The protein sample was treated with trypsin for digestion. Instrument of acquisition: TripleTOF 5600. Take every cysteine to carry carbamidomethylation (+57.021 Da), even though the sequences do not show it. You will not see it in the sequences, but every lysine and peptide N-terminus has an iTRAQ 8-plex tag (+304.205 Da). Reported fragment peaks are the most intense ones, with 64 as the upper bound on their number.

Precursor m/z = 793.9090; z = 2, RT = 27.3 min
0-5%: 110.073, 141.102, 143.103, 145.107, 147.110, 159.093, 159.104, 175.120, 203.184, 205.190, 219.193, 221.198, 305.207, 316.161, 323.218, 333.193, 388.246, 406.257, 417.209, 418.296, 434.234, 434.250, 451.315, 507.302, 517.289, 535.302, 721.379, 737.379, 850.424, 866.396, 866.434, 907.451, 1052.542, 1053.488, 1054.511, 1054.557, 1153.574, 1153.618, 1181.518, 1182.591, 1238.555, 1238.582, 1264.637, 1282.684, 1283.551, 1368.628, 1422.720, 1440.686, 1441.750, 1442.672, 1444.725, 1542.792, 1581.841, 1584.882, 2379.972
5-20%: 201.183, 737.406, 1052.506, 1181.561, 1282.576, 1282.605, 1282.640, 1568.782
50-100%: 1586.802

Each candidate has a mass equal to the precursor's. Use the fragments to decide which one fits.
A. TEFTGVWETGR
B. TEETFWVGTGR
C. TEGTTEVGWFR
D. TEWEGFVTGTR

Candidate D. Totals of matched b and y ions: 6 for A, 6 for B, 5 for C and 14 for D.

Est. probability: 99%
Peak labels: immonium W (159.09), y1 (175.12), y3-17 (316.16), y3 (333.19), b1 (406.26), y4-17 (417.21), y4 (434.23), a2 (507.30), b2-18 (517.29), b2 (535.30), b3 (721.38), y7 (737.41), b4 (850.42), y8 (866.43), b5 (907.45), y9 (1052.51), b6 (1054.51), b7 (1153.57), y10 (1181.56), precursor (1586.80)